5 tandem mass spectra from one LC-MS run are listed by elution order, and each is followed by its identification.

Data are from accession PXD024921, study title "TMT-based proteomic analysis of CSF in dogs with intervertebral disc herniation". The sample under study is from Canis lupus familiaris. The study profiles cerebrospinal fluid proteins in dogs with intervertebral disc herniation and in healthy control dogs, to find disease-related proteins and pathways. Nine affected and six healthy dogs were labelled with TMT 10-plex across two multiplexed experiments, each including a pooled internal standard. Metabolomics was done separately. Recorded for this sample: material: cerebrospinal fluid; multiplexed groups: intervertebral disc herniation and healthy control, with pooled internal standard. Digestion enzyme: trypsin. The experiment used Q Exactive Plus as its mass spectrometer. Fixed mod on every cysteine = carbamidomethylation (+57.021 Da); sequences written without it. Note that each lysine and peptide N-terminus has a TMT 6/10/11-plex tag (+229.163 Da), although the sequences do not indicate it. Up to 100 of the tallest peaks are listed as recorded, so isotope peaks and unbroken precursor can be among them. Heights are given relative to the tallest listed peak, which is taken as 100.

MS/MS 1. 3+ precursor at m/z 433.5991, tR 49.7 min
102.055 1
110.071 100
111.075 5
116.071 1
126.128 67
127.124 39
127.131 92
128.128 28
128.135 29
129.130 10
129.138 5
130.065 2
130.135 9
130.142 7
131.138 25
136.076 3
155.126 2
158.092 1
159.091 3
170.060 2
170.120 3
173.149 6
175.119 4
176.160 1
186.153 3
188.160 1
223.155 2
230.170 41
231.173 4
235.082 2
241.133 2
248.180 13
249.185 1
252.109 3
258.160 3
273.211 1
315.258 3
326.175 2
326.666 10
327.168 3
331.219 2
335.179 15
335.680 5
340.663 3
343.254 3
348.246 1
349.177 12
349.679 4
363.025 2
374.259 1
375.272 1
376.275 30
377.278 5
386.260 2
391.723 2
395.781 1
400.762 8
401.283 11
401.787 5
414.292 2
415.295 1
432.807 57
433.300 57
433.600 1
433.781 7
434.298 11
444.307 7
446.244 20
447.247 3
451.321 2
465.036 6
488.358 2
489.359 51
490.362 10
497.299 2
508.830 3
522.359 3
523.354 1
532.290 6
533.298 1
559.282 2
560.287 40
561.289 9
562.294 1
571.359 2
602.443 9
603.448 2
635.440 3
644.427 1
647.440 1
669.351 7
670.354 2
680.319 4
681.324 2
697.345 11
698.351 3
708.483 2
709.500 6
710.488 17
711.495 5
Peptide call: TN[+0.9840]NHILK
Chance of being right: 98%
Chemical formula: C52[13C]8H101N13[15N]2O16; Monoisotopic mass: 1297.7760 Da; Backbone bonds with an ion: 6 of 6; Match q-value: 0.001; Organism: Canis lupus
Annotated peaks: immonium H = 110.071; reporter = 127.131; reporter = 126.128; y2 = 489.359; whole tag = 230.170; b3 = 560.287; reporter = 127.124; y1 = 376.275; reporter = 128.135; reporter = 128.128; reporter = 131.138; b2 = 446.244; b4++ = 349.177; b4 = 697.345; y2 M+1 = 490.362; reporter = 129.130; b3 M+1 = 561.289; reporter = 130.135; y3 = 602.443; reporter = 130.142; a4 = 669.351; a3 = 532.290; reporter = 129.138; immonium H M+1 = 111.075; y1 M+1 = 377.278; whole tag M+1 = 231.173; b4-NH3 = 680.319; b4++ M+1 = 349.679; int. NH = 252.109; b4-NH3++ = 340.663; b2 M+1 = 447.247; b4 M+1 = 698.351; y3 M+1 = 603.448; b1 = 331.219; b4-NH3 M+1 = 681.324; a4 M+1 = 670.354; precursor+++ = 433.600; b3 M+2 = 562.294; a3 M+1 = 533.298

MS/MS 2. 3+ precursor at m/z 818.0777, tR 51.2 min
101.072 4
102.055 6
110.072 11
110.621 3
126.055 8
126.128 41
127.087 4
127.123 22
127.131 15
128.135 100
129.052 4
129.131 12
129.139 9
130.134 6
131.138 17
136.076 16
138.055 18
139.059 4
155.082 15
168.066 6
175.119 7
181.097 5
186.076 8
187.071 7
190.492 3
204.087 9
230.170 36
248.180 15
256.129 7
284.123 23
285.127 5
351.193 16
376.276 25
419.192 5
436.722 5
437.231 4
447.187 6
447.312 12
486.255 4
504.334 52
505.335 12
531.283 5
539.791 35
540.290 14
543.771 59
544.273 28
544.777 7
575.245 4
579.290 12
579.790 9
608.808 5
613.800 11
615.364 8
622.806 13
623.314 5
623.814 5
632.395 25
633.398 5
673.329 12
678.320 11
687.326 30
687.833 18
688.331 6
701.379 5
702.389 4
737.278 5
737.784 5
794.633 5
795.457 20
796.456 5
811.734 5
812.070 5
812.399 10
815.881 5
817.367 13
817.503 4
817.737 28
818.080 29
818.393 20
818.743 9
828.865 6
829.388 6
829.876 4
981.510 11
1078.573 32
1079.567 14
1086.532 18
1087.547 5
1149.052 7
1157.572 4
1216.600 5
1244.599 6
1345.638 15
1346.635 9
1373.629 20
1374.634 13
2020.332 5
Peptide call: AREN[+0.9840]GNVDASEPGEYQGAK selected as M+1
Chance of being right: 90%
Chemical formula: C97[13C]8H165N27[15N]2O38; Monoisotopic mass: 2450.2079 Da; Backbone bonds with an ion: 13 of 18; Organism: Canis lupus
Annotated peaks: reporter = 128.135; b8++ = 543.771; y3 = 504.334; reporter = 126.128; whole tag = 230.170; y8++ = 539.791; y8 = 1078.573; b11++ = 687.326; precursor+++ = 817.737; b8++ M+1 = 544.273; y4 = 632.395; y1 = 376.276; int. EPG = 284.123; reporter = 127.123; y5 = 795.457; b11 = 1373.629; b8 = 1086.532; b11++ M+1 = 687.833; reporter = 131.138; b4++ = 351.193; immonium Y = 136.076; reporter = 127.131; int. PG = 155.082; y8++ M+1 = 540.290; b10++ = 622.806; b11 M+1 = 1374.634; reporter = 129.131; b9++ = 579.290; y3 M+1 = 505.335; y2 = 447.312; y7 = 981.510; b10-H2O++ = 613.800; b11-H2O++ = 678.320; precursor-H2O+++ M+2 = 812.399; reporter = 129.139; b9++ M+1 = 579.790; y4-NH3 = 615.364; int. DA = 187.071; b8++ M+2 = 544.777; immonium E = 102.055; reporter = 130.134; int. PGEY = 447.187; b10 = 1244.599; b11++ M+2 = 688.331; b6++ = 436.722; b4 = 701.379; precursor-H2O+++ M+1 = 812.070; precursor-H2O+++ = 811.734; y5 M+1 = 796.456; int. EPG M+1 = 285.127; y8-NH3++ = 531.283; y4 M+1 = 633.398; b7++ = 486.255; b4 M+1 = 702.389; immonium Q = 101.072; int. PGEYQ = 575.245; b9 = 1157.572; int. PG-CO = 127.087

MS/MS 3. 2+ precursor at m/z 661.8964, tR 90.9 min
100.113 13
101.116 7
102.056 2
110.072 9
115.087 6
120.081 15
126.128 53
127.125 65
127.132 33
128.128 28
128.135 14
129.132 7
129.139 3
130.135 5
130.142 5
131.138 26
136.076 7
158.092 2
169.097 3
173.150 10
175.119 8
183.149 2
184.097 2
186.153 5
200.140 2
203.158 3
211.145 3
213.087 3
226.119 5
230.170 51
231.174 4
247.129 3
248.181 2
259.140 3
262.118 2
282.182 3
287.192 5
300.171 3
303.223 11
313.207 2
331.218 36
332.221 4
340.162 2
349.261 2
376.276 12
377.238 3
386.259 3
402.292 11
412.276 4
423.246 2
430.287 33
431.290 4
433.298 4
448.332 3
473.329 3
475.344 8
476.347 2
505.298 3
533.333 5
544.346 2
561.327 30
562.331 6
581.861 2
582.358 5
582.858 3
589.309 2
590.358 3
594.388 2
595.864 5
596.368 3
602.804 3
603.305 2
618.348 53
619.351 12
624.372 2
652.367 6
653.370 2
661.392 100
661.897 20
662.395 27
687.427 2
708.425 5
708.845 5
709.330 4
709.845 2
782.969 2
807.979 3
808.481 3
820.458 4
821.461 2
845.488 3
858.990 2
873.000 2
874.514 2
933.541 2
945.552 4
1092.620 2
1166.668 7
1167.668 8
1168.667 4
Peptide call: FAGFPALITR selected as M+1
Chance of being right: 90%
Chemical formula: C61[13C]4H101N14[15N]O14; Monoisotopic mass: 1320.7757 Da; Backbone bonds with an ion: 8 of 9; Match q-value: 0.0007
Annotated peaks: precursor++ = 661.392; reporter = 127.125; reporter = 126.128; whole tag = 230.170; reporter = 127.132; reporter = 128.128; precursor++ M+2 = 662.395; reporter = 131.138; precursor++ M+1 = 661.897; immonium F = 120.081; reporter = 128.135; y1 = 175.119; reporter = 129.132; b4 = 652.367; y5++ = 287.192; reporter = 130.135; reporter = 130.142; whole tag M+1 = 231.174; b6 = 820.458; y9 = 945.552; b1 = 377.238; reporter = 129.139; b3 = 505.298; y2-NH3 = 259.140; b7 = 933.541; a4 = 624.372; y8 = 874.514; b4 M+1 = 653.370; b6 M+1 = 821.461; y1-NH3 = 158.092

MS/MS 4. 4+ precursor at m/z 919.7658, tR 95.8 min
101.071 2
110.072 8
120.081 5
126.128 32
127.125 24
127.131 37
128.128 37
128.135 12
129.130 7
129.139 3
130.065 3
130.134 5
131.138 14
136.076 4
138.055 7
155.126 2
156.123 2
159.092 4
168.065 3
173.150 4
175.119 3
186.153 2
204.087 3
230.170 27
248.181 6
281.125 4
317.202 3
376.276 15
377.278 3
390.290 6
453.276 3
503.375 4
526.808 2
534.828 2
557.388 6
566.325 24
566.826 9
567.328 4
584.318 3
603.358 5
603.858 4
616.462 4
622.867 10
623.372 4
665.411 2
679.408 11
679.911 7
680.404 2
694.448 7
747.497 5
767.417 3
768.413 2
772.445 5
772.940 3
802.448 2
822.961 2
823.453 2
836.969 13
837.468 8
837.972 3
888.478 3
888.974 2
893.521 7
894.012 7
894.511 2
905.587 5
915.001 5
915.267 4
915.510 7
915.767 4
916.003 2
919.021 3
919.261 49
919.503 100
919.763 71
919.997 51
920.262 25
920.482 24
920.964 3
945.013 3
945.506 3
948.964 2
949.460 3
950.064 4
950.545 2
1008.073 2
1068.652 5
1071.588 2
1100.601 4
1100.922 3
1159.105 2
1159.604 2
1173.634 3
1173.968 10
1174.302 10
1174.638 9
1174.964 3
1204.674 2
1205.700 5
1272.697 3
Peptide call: SVGGKEDLIWELLNQAQEHYGKDK selected as M+2
Chance of being right: 99%
Chemical formula: C154[13C]16H269N37[15N]4O48; Monoisotopic mass: 3673.0287 Da; Backbone bonds with an ion: 13 of 23; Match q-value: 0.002
Annotated peaks: precursor++++ = 919.261; reporter = 128.128; reporter = 127.131; reporter = 126.128; whole tag = 230.170; reporter = 127.125; b7++ = 566.325; y1 = 376.276; reporter = 131.138; b11++ = 836.969; reporter = 128.135; b9++ = 679.408; b8++ = 622.867; b7++ M+1 = 566.826; immonium H = 110.072; b11++ M+1 = 837.468; reporter = 129.130; b12++ = 893.521; b9++ M+1 = 679.911; y6++ = 603.358; precursor-NH3++++ = 915.001; reporter = 130.134; y4 = 905.587; y6 = 1205.700; b10++ = 772.445; y5 = 1068.652; immonium Y = 136.076; immonium W = 159.092; b13++ = 950.064; y6++ M+1 = 603.858; b7++ M+2 = 567.328; b8++ M+1 = 623.372; b1 = 317.202; b11++ M+2 = 837.972; y11++ = 888.478; reporter = 129.139; b10++ M+1 = 772.940; y9++ = 767.417; y12++ M+1 = 945.506; y12++ = 945.013; y1 M+1 = 377.278; y5++ = 534.828; y11++ M+1 = 888.974; immonium Q = 101.071; y15++ = 1159.105; y15++ M+1 = 1159.604

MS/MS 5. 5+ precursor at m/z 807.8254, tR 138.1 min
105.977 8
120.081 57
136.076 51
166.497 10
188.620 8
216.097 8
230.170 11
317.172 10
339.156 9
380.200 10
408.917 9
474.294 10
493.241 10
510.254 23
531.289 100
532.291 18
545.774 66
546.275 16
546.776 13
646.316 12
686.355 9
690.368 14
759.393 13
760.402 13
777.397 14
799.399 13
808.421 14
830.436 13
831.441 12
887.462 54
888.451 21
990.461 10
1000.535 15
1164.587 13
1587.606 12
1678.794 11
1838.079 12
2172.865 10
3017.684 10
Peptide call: MLSESQNAASGTILSP[+15.9949]TTLFGTLASFYLGALDPTASR selected as M+1
Chance of being right: 90%
Chemical formula: C175[13C]4H286N43[15N]O59S; Monoisotopic mass: 4033.0557 Da; Backbone bonds with an ion: 9 of 36
Annotated peaks: y5 = 531.289; immonium F = 120.081; y9 = 887.462; immonium Y = 136.076; y5 M+1 = 532.291; y10 = 1000.535; b4 = 690.368; b5 = 777.397; y7 = 759.393; y7 M+1 = 760.402; y8 = 830.436; y6 = 646.316; y8 M+1 = 831.441; whole tag = 230.170; b2 = 474.294; y7++ = 380.200; int. SQ = 216.097